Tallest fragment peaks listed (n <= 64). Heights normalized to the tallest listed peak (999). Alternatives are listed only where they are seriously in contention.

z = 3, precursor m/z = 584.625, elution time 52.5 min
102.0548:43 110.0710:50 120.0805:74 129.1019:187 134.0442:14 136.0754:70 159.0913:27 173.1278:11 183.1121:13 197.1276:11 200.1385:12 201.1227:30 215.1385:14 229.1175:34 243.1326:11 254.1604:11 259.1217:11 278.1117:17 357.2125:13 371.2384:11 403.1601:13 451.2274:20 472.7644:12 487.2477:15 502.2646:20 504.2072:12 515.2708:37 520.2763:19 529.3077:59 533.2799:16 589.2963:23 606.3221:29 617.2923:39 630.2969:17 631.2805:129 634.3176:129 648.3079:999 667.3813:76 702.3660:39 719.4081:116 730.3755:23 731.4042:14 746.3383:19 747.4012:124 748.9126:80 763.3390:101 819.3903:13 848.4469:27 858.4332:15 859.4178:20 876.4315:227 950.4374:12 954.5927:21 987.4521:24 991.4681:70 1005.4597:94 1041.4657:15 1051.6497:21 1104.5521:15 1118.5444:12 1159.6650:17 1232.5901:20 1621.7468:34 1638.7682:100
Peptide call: IDKYNIELDPRFND
P(correct): 99%
Modified residues: none
Intensity explained: 74%
Bond coverage: 9 of 13
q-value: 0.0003
Source protein: Casein kinase II subunit alpha (CSNK2A1, P68399)
Residues: 258-271
Observed mass: 1750.853 Da
Assigned peaks:
immonium E	102.0548
immonium F	120.0805
y1	134.0442
immonium Y	136.0754
a2	201.1227
int. IE-CO	215.1385
b2	229.1175
int. IE	243.1326
int. PR	254.1604
int. YN	278.1117
b3	357.2125
b4-H2O	502.2646
int. PRFN	515.2708
b4	520.2763
a5	606.3221
b5-NH3	617.2923
y5-H2O	630.2969
y5-NH3	631.2805
b5	634.3176
y5	648.3079
a6	719.4081
b6-NH3	730.3755
b6	747.4012
y6	763.3390
b7-H2O	858.4332
b7-NH3	859.4178
precursor++	876.4315
y8-H2O	987.4521
y8	1005.4597
b9	1104.5521
y9	1118.5444
y10	1232.5901
y13-NH3	1621.7468
y13	1638.7682

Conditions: Source species: Bos taurus. The peptides were not produced by a protease digestion step.